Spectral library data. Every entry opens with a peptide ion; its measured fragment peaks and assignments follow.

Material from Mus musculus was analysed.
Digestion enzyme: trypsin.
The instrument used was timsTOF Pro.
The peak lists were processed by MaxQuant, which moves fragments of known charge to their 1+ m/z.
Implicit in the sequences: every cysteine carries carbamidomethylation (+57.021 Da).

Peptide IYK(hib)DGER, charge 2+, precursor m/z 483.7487
249.159 76 a2
277.157 37 b2
361.181 28 y3
473.254 16
474.743 14 precursor-H2O++
476.210 188 y4
487.191 10
491.280 17 b3
492.294 18
576.288 10
606.314 30 b4
609.402 14
672.331 19 y5-H2O
690.341 666 y5
753.463 15
853.407 496 y6
949.479 32
966.493 999 precursor
1345.662 11
ID confidence: 0.90